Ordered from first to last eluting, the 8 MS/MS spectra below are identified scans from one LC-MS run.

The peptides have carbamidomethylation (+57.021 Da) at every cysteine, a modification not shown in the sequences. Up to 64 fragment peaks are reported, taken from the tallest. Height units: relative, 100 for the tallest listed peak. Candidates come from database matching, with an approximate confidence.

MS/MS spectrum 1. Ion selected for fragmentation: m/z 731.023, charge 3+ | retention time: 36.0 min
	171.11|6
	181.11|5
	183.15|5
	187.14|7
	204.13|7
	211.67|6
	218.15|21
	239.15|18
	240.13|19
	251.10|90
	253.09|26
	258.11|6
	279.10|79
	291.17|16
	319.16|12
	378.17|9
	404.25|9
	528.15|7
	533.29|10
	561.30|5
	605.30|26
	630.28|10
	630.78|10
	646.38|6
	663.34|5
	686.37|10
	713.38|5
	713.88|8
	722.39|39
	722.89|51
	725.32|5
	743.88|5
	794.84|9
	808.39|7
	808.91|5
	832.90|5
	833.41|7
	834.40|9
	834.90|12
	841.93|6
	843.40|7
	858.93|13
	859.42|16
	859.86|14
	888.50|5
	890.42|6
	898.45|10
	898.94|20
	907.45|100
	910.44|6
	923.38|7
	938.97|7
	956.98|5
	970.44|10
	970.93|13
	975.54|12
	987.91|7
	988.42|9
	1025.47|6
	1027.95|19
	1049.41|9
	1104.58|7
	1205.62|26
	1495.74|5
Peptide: DYVPTEDSPRLEVENKGDK
Confidence: high, 90%
Annotated peaks:
	171.11|6 <?>
	181.11|5 <?>
	183.15|5 <?>
	187.14|7 <?>
	204.13|7 <?>
	211.67|6 <?>
	218.15|21 <?>
	239.15|18 <?>
	240.13|19 <?>
	251.10|90 <a2>
	253.09|26 <?>
	258.11|6 <?>
	279.10|79 <b2>
	291.17|16 <?>
	319.16|12 <y3>
	378.17|9 <b3>
	404.25|9 <?>
	528.15|7 <?>
	533.29|10 <?>
	561.30|5 <y5>
	605.30|26 <y16^3+>
	630.28|10 <?>
	630.78|10 <?>
	646.38|6 <?>
	663.34|5 <?>
	686.37|10 <?>
	713.38|5 <?>
	713.88|8 <?>
	722.39|39 <?>
	722.89|51 <?>
	725.32|5 <?>
	743.88|5 <y13^2+>
	794.84|9 <?>
	808.39|7 <y14^2+>
	808.91|5 <?>
	832.90|5 <?>
	833.41|7 <?>
	834.40|9 <?>
	834.90|12 <?>
	841.93|6 <?>
	843.40|7 <?>
	858.93|13 <y15^2+>
	859.42|16 <?>
	859.86|14 <?>
	888.50|5 <?>
	890.42|6 <?>
	898.45|10 <y16-18^2+>
	898.94|20 <y16-17^2+>
	907.45|100 <y16^2+>
	910.44|6 <?>
	923.38|7 <?>
	938.97|7 <?>
	956.98|5 <y17^2+>
	970.44|10 <?>
	970.93|13 <?>
	975.54|12 <?>
	987.91|7 <?>
	988.42|9 <?>
	1025.47|6 <?>
	1027.95|19 <?>
	1049.41|9 <?>
	1104.58|7 <?>
	1205.62|26 <?>
	1495.74|5 <?>

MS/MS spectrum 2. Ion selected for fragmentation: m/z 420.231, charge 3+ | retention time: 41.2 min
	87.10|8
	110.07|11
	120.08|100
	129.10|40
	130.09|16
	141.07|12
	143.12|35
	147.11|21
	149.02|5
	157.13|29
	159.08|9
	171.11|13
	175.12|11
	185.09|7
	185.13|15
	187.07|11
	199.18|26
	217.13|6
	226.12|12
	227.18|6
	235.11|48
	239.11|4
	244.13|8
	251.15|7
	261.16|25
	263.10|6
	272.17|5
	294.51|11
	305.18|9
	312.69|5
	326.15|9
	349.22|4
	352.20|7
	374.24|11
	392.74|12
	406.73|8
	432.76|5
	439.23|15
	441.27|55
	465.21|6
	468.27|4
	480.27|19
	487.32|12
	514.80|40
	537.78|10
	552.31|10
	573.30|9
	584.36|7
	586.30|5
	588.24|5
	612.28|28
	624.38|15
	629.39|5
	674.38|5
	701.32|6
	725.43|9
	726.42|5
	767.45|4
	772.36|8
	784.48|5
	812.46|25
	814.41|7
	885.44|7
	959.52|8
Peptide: IADFSTHLINK
Confidence: very high, 99%
Annotated peaks:
	87.10|8 <?>
	110.07|11 <H immonium>
	120.08|100 <F immonium>
	129.10|40 <y1-18>
	130.09|16 <y1-17>
	141.07|12 <?>
	143.12|35 <?>
	147.11|21 <y1>
	149.02|5 <?>
	157.13|29 <a2>
	159.08|9 <internal AD-28>
	171.11|13 <?>
	175.12|11 <?>
	185.09|7 <?>
	185.13|15 <b2>
	187.07|11 <internal AD>
	199.18|26 <internal LI-28>
	217.13|6 <?>
	226.12|12 <?>
	227.18|6 <internal LI>
	235.11|48 <internal FS>
	239.11|4 <internal TH>
	244.13|8 <y2-17>
	251.15|7 <internal HL>
	261.16|25 <y2>
	263.10|6 <internal DF>
	272.17|5 <?>
	294.51|11 <?>
	305.18|9 <?>
	312.69|5 <y5^2+>
	326.15|9 <internal STH>
	349.22|4 <?>
	352.20|7 <internal THL>
	374.24|11 <y3>
	392.74|12 <?>
	406.73|8 <y7^2+>
	432.76|5 <?>
	439.23|15 <internal STHL>
	441.27|55 <?>
	465.21|6 <?>
	468.27|4 <?>
	480.27|19 <y8^2+>
	487.32|12 <y4>
	514.80|40 <?>
	537.78|10 <y9^2+>
	552.31|10 <?>
	573.30|9 <y10^2+>
	584.36|7 <?>
	586.30|5 <?>
	588.24|5 <?>
	612.28|28 <?>
	624.38|15 <y5>
	629.39|5 <?>
	674.38|5 <?>
	701.32|6 <?>
	725.43|9 <y6>
	726.42|5 <?>
	767.45|4 <?>
	772.36|8 <b7>
	784.48|5 <?>
	812.46|25 <y7>
	814.41|7 <?>
	885.44|7 <b8>
	959.52|8 <y8>

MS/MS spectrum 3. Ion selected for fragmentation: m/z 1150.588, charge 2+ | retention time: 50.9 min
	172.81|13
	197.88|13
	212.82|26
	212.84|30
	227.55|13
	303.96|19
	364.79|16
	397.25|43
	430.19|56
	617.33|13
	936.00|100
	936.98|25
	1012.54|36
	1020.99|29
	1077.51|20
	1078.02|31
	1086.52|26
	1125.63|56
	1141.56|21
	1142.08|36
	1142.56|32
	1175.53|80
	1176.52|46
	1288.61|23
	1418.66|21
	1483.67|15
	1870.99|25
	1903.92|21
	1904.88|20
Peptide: KGEDPFRTEDLPANLGYHLK
Confidence: high, 90%
Annotated peaks:
	172.81|13 <?>
	197.88|13 <?>
	212.82|26 <?>
	212.84|30 <?>
	227.55|13 <?>
	303.96|19 <?>
	364.79|16 <?>
	397.25|43 <y3>
	430.19|56 <b4>
	617.33|13 <y5>
	936.00|100 <y16^2+>
	936.98|25 <?>
	1012.54|36 <y9>
	1020.99|29 <b18^2+>
	1077.51|20 <?>
	1078.02|31 <y19-17^2+>
	1086.52|26 <y19^2+>
	1125.63|56 <y10>
	1141.56|21 <precursor-18^2+>
	1142.08|36 <precursor-17^2+>
	1142.56|32 <?>
	1175.53|80 <b10>
	1176.52|46 <?>
	1288.61|23 <b11>
	1418.66|21 <?>
	1483.67|15 <?>
	1870.99|25 <y16>
	1903.92|21 <b17>
	1904.88|20 <?>

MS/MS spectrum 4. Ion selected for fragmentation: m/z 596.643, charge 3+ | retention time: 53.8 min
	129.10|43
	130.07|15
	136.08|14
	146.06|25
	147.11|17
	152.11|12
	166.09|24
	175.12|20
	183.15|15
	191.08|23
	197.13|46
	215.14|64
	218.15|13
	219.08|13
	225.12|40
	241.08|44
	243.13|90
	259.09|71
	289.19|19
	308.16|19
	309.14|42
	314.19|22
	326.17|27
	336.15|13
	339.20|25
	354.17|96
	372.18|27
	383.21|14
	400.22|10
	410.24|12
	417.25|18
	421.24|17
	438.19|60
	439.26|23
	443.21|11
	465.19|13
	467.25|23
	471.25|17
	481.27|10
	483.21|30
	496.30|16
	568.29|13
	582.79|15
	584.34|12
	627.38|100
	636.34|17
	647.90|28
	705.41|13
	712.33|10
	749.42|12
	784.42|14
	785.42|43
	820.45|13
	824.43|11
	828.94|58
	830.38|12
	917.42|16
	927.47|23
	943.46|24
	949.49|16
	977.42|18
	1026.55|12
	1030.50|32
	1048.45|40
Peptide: MSCDVRLDAIPIQAAK
Confidence: very high, 99%
Annotated peaks:
	129.10|43 <y1-18>
	130.07|15 <?>
	136.08|14 <?>
	146.06|25 <?>
	147.11|17 <y1>
	152.11|12 <?>
	166.09|24 <?>
	175.12|20 <?>
	183.15|15 <?>
	191.08|23 <a2>
	197.13|46 <?>
	215.14|64 <?>
	218.15|13 <y2>
	219.08|13 <b2>
	225.12|40 <?>
	241.08|44 <?>
	243.13|90 <?>
	259.09|71 <?>
	289.19|19 <y3>
	308.16|19 <?>
	309.14|42 <?>
	314.19|22 <y6^2+>
	326.17|27 <?>
	336.15|13 <?>
	339.20|25 <internal PIQ>
	354.17|96 <?>
	372.18|27 <?>
	383.21|14 <?>
	400.22|10 <y4-17>
	410.24|12 <internal PIQA>
	417.25|18 <y4>
	421.24|17 <?>
	438.19|60 <?>
	439.26|23 <?>
	443.21|11 <?>
	465.19|13 <?>
	467.25|23 <?>
	471.25|17 <?>
	481.27|10 <?>
	483.21|30 <?>
	496.30|16 <?>
	568.29|13 <?>
	582.79|15 <?>
	584.34|12 <?>
	627.38|100 <y6>
	636.34|17 <?>
	647.90|28 <y12^2+>
	705.41|13 <y13^2+>
	712.33|10 <?>
	749.42|12 <?>
	784.42|14 <?>
	785.42|43 <y14^2+>
	820.45|13 <?>
	824.43|11 <?>
	828.94|58 <y15^2+>
	830.38|12 <?>
	917.42|16 <?>
	927.47|23 <?>
	943.46|24 <?>
	949.49|16 <?>
	977.42|18 <b8>
	1026.55|12 <?>
	1030.50|32 <?>
	1048.45|40 <b9>

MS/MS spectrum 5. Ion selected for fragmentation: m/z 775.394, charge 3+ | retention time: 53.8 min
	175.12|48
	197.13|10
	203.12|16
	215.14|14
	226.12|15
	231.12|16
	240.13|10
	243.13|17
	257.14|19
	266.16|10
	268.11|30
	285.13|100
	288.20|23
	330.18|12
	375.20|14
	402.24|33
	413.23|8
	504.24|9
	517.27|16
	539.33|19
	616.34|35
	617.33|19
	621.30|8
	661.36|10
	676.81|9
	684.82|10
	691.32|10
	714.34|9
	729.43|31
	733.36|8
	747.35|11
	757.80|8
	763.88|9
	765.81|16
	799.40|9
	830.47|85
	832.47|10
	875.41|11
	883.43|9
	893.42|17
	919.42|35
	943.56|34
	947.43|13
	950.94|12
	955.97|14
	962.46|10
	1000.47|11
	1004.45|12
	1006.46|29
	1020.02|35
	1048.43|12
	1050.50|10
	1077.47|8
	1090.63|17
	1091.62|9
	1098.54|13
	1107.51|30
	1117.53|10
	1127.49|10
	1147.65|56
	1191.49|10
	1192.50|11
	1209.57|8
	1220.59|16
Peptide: KPVVDCVVSVPSFYTDAERR
Confidence: high, 90%
Annotated peaks:
	175.12|48 <y1>
	197.13|10 <?>
	203.12|16 <?>
	215.14|14 <?>
	226.12|15 <?>
	231.12|16 <?>
	240.13|10 <?>
	243.13|17 <?>
	257.14|19 <?>
	266.16|10 <y4^2+>
	268.11|30 <?>
	285.13|100 <?>
	288.20|23 <?>
	330.18|12 <?>
	375.20|14 <?>
	402.24|33 <?>
	413.23|8 <?>
	504.24|9 <?>
	517.27|16 <?>
	539.33|19 <?>
	616.34|35 <?>
	617.33|19 <?>
	621.30|8 <y10^2+>
	661.36|10 <?>
	676.81|9 <?>
	684.82|10 <?>
	691.32|10 <?>
	714.34|9 <y12^2+>
	729.43|31 <?>
	733.36|8 <?>
	747.35|11 <?>
	757.80|8 <?>
	763.88|9 <y13^2+>
	765.81|16 <?>
	799.40|9 <?>
	830.47|85 <?>
	832.47|10 <?>
	875.41|11 <?>
	883.43|9 <?>
	893.42|17 <y15^2+>
	919.42|35 <?>
	943.56|34 <?>
	947.43|13 <?>
	950.94|12 <y16^2+>
	955.97|14 <?>
	962.46|10 <?>
	1000.47|11 <y17^2+>
	1004.45|12 <?>
	1006.46|29 <?>
	1020.02|35 <?>
	1048.43|12 <?>
	1050.50|10 <?>
	1077.47|8 <?>
	1090.63|17 <?>
	1091.62|9 <?>
	1098.54|13 <y19^2+>
	1107.51|30 <?>
	1117.53|10 <?>
	1127.49|10 <y9-17>
	1147.65|56 <?>
	1191.49|10 <?>
	1192.50|11 <?>
	1209.57|8 <?>
	1220.59|16 <?>
Likely co-fragmented peptide: FHKFDEDEKGFITIVDVQR, 3+, precursor 775.06. Ions: b2 285.13, y3 402.24, b3 413.23, y4 517.27, y5 616.34, y7 830.47, b8 1048.43, y10 1147.65

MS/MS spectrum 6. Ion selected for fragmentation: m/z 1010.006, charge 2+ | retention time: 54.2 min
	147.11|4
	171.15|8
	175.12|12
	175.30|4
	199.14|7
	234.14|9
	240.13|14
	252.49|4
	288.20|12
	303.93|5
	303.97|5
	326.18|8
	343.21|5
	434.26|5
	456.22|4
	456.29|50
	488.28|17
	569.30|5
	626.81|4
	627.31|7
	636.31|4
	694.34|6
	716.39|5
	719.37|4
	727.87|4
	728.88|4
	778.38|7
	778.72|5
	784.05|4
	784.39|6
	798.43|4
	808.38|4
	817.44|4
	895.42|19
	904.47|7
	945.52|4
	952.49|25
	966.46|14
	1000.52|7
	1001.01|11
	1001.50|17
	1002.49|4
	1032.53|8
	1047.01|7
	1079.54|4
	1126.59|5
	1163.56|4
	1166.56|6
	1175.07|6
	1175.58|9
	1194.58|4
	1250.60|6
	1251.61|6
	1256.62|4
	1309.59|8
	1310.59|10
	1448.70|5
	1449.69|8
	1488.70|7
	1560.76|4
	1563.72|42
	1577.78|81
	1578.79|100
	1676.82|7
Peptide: DRVAQGWSYSAVQDIPAR
Confidence: high, 90%
Annotated peaks:
	147.11|4 <?>
	171.15|8 <?>
	175.12|12 <y1>
	175.30|4 <?>
	199.14|7 <?>
	234.14|9 <?>
	240.13|14 <?>
	252.49|4 <?>
	288.20|12 <?>
	303.93|5 <?>
	303.97|5 <?>
	326.18|8 <y3-17>
	343.21|5 <y3>
	434.26|5 <?>
	456.22|4 <?>
	456.29|50 <y4>
	488.28|17 <?>
	569.30|5 <?>
	626.81|4 <?>
	627.31|7 <b6>
	636.31|4 <?>
	694.34|6 <?>
	716.39|5 <?>
	719.37|4 <?>
	727.87|4 <?>
	728.88|4 <?>
	778.38|7 <?>
	778.72|5 <?>
	784.05|4 <?>
	784.39|6 <?>
	798.43|4 <?>
	808.38|4 <?>
	817.44|4 <?>
	895.42|19 <?>
	904.47|7 <?>
	945.52|4 <?>
	952.49|25 <y17^2+>
	966.46|14 <?>
	1000.52|7 <?>
	1001.01|11 <precursor-18^2+>
	1001.50|17 <precursor-17^2+>
	1002.49|4 <?>
	1032.53|8 <?>
	1047.01|7 <?>
	1079.54|4 <?>
	1126.59|5 <?>
	1163.56|4 <?>
	1166.56|6 <?>
	1175.07|6 <?>
	1175.58|9 <?>
	1194.58|4 <?>
	1250.60|6 <?>
	1251.61|6 <?>
	1256.62|4 <?>
	1309.59|8 <?>
	1310.59|10 <?>
	1448.70|5 <b13>
	1449.69|8 <y13>
	1488.70|7 <?>
	1560.76|4 <y14-17>
	1563.72|42 <b14>
	1577.78|81 <y14>
	1578.79|100 <y14 M+1>
	1676.82|7 <b15>

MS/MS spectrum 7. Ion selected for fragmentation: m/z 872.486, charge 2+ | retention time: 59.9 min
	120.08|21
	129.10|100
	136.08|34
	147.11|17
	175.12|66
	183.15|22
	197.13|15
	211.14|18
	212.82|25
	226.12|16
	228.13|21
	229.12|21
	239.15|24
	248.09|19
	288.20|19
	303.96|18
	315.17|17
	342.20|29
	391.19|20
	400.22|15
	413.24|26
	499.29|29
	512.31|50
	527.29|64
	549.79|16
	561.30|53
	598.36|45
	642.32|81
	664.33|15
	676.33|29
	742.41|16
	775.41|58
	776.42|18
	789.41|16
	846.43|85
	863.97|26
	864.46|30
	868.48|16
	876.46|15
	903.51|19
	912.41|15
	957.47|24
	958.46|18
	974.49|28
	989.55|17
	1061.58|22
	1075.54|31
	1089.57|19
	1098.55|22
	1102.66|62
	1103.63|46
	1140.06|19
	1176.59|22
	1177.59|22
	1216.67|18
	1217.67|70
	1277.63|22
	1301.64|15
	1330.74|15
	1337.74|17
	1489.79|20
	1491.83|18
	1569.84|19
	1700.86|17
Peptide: VRVGDDLILVSVSSER
Confidence: high, 90%
Annotated peaks:
	120.08|21 <?>
	129.10|100 <?>
	136.08|34 <?>
	147.11|17 <?>
	175.12|66 <y1>
	183.15|22 <?>
	197.13|15 <?>
	211.14|18 <?>
	212.82|25 <?>
	226.12|16 <?>
	228.13|21 <?>
	229.12|21 <?>
	239.15|24 <b2-17>
	248.09|19 <?>
	288.20|19 <?>
	303.96|18 <?>
	315.17|17 <?>
	342.20|29 <internal DLI>
	391.19|20 <y3>
	400.22|15 <?>
	413.24|26 <?>
	499.29|29 <?>
	512.31|50 <?>
	527.29|64 <b5>
	549.79|16 <?>
	561.30|53 <?>
	598.36|45 <?>
	642.32|81 <b6>
	664.33|15 <y6>
	676.33|29 <?>
	742.41|16 <?>
	775.41|58 <?>
	776.42|18 <b15-18^2+>
	789.41|16 <?>
	846.43|85 <?>
	863.97|26 <precursor-17^2+>
	864.46|30 <?>
	868.48|16 <b8>
	876.46|15 <y8>
	903.51|19 <?>
	912.41|15 <?>
	957.47|24 <?>
	958.46|18 <?>
	974.49|28 <?>
	989.55|17 <y9>
	1061.58|22 <?>
	1075.54|31 <?>
	1089.57|19 <?>
	1098.55|22 <?>
	1102.66|62 <y10>
	1103.63|46 <?>
	1140.06|19 <?>
	1176.59|22 <?>
	1177.59|22 <?>
	1216.67|18 <?>
	1217.67|70 <y11>
	1277.63|22 <?>
	1301.64|15 <?>
	1330.74|15 <?>
	1337.74|17 <?>
	1489.79|20 <?>
	1491.83|18 <?>
	1569.84|19 <b15>
	1700.86|17 <?>

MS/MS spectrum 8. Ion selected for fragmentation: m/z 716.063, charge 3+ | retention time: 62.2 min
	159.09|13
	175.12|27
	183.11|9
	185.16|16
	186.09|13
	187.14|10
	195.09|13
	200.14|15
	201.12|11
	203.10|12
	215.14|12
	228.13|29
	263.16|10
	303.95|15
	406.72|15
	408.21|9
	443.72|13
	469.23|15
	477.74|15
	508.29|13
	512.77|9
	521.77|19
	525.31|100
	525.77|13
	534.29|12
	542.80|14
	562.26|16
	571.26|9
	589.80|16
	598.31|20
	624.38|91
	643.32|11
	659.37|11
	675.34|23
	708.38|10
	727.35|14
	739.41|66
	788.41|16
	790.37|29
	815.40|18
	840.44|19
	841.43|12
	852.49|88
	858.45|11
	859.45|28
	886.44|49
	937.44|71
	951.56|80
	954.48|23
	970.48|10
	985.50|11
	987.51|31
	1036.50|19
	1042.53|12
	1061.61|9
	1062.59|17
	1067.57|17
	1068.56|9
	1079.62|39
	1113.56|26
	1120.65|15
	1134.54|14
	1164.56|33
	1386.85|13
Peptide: HGKAEGFINLQVIDVPGPVR
Confidence: very high, 99%
Annotated peaks:
	159.09|13 <?>
	175.12|27 <y1>
	183.11|9 <?>
	185.16|16 <?>
	186.09|13 <?>
	187.14|10 <?>
	195.09|13 <b2>
	200.14|15 <internal KA>
	201.12|11 <?>
	203.10|12 <?>
	215.14|12 <?>
	228.13|29 <internal IN>
	263.16|10 <y5^2+>
	303.95|15 <?>
	406.72|15 <?>
	408.21|9 <?>
	443.72|13 <?>
	469.23|15 <b9-17^2+>
	477.74|15 <b9^2+>
	508.29|13 <y5-17>
	512.77|9 <?>
	521.77|19 <?>
	525.31|100 <y5>
	525.77|13 <b10-17^2+>
	534.29|12 <b10^2+>
	542.80|14 <?>
	562.26|16 <?>
	571.26|9 <?>
	589.80|16 <b11-17^2+>
	598.31|20 <b11^2+>
	624.38|91 <y6>
	643.32|11 <?>
	659.37|11 <?>
	675.34|23 <?>
	708.38|10 <?>
	727.35|14 <b7>
	739.41|66 <y7>
	788.41|16 <?>
	790.37|29 <?>
	815.40|18 <?>
	840.44|19 <b8>
	841.43|12 <?>
	852.49|88 <y8>
	858.45|11 <?>
	859.45|28 <?>
	886.44|49 <?>
	937.44|71 <?>
	951.56|80 <y9>
	954.48|23 <b9>
	970.48|10 <?>
	985.50|11 <?>
	987.51|31 <?>
	1036.50|19 <?>
	1042.53|12 <?>
	1061.61|9 <y10-18>
	1062.59|17 <y10-17>
	1067.57|17 <b10>
	1068.56|9 <?>
	1079.62|39 <y10>
	1113.56|26 <?>
	1120.65|15 <?>
	1134.54|14 <?>
	1164.56|33 <?>
	1386.85|13 <?>
Likely co-fragmented peptide: RGTGGVDTAAVGAVFDISNADR, 3+, precursor 717.03. Ions: y5 562.26, b7 643.32, y6 675.34, y7 790.37, b9 815.40, b10 886.44, y8 937.44, b11 985.50, b12 1042.53, b13 1113.56, y11 1164.56

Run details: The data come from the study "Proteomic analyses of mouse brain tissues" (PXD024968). Sample: Mus musculus. The peptides result from digestion with trypsin. Spectra were recorded on Q Exactive HF using HCD fragmentation.